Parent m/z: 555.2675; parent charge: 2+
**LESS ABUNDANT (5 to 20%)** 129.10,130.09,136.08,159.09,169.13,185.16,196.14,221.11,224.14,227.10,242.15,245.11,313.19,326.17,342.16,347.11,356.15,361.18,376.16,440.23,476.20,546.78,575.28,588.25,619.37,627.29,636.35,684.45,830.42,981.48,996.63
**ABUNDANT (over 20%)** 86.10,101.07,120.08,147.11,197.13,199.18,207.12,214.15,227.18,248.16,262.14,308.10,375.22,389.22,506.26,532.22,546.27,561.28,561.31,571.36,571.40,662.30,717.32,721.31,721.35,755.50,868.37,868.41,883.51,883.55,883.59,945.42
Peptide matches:
- QLFC(+57.02)WIDK, probability 0.90
- QLFC(+57.02)WLDK, probability 0.10
I/L variants: identical fragment masses.
Modified residues: carbamidomethylation on C4 | Molecular formula: C52H76N12O13S | Monoisotopic mass: 1108.5376 Da | Neutral mass: 1108.520 Da | Order not fixed by the main ion series: C4-W5
Annotation (top candidate): 147.11: y1; 262.14: y2; 375.22: y3; 721.35: y5; 361.18: y5 2+; 868.41: y6; 981.48: y7; 242.15: b2; 389.22: b3; 129.10: y1-H2O; 130.09: y1-NH3; 245.11: y2-NH3; 224.14: b2-H2O; 532.22: b4-NH3; 717.32: b5-H2O; 945.42: b7-H2O; 101.07: a1; 214.15: a2; 546.27: p-H2O 2+; 86.10: immonium L/I; 120.08: immonium F; 159.09: immonium W

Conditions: In terms of species, the sample is from Homo sapiens. Recorded for this sample: strain: 201B7 induced pluripotent stem cell line (passage 32); material: cell lysate tryptic digest. The proteins underwent trypsin digestion. Which instrument? TripleTOF 5600.